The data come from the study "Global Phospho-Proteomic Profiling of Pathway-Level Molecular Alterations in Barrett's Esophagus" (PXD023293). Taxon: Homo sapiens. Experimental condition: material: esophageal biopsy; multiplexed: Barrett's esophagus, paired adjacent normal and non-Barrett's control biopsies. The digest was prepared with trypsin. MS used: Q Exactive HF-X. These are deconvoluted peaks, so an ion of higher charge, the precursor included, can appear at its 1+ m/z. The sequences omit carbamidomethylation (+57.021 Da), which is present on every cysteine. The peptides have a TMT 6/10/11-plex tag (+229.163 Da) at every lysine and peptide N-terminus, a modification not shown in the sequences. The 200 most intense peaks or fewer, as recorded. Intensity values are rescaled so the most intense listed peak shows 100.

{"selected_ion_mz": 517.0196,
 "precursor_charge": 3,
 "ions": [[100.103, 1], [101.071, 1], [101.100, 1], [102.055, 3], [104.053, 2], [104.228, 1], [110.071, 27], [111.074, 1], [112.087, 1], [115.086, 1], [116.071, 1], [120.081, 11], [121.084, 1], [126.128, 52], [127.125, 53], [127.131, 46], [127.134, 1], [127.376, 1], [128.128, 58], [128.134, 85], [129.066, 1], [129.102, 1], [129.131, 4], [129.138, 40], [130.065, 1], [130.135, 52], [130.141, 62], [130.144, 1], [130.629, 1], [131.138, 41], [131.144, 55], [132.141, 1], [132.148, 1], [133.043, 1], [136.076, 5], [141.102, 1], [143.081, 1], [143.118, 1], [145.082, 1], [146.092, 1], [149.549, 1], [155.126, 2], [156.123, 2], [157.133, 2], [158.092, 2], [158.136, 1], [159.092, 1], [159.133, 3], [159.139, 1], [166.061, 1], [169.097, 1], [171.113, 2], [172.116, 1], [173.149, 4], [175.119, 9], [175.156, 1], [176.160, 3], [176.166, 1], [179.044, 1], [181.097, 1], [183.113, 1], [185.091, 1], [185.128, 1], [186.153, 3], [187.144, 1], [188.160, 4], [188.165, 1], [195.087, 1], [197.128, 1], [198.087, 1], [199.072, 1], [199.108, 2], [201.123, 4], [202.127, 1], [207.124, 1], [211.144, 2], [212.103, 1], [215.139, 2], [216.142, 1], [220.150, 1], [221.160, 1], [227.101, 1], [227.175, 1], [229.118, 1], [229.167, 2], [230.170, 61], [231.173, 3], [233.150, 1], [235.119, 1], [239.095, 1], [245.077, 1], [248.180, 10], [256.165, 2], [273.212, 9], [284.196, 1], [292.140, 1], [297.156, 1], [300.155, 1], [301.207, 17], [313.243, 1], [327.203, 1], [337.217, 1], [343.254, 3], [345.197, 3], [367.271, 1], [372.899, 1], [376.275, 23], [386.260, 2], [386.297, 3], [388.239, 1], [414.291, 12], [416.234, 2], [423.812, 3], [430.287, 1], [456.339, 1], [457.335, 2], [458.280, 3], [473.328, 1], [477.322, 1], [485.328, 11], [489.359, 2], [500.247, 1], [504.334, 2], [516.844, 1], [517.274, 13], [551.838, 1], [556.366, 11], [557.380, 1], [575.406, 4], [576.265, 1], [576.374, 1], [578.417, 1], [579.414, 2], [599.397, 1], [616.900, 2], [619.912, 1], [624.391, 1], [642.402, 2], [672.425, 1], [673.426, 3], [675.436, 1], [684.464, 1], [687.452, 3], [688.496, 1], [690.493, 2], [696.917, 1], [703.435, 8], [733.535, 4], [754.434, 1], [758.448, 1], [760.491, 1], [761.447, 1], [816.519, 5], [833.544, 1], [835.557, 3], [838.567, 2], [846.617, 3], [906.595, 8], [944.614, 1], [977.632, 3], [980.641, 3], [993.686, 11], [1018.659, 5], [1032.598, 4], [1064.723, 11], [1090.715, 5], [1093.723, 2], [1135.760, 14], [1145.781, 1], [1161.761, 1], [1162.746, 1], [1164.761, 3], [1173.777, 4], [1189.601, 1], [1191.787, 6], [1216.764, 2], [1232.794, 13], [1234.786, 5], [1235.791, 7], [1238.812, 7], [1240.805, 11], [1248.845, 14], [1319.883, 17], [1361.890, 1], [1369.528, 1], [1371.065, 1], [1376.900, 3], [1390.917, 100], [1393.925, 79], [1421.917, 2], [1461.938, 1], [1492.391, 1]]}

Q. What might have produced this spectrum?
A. ALAAFLKK
Assignment confidence: 99%

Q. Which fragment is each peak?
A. imm. F at 120.081; imm. F M+1 at 121.084; reporter at 126.128; reporter at 127.125; reporter at 127.131; reporter at 127.134; reporter at 128.128; reporter at 128.134; reporter at 129.131; reporter at 129.138; reporter at 130.135; reporter at 130.141; reporter at 130.144; reporter at 131.138; reporter at 131.144; reporter M+1 at 132.141; reporter M+1 at 132.148; whole tag at 230.170; whole tag M+1 at 231.173; internal LAA at 256.165; a1 at 273.212; b1 at 301.207; y2++ at 367.271; y1 at 376.275; a2 at 386.297; b2 at 414.291; y3++ at 423.812; a3 at 457.335; b3 at 485.328; b4 at 556.366; a5 at 675.436; b5 at 703.435; y2 at 733.535; b6 at 816.519; y3 at 846.617; y4 at 993.686; y5 at 1064.723; y6 at 1135.760; a7 at 1145.781; b7 at 1173.777; y7 at 1248.845

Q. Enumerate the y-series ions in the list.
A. y1, y2, y3, y4, y5, y6 and y7.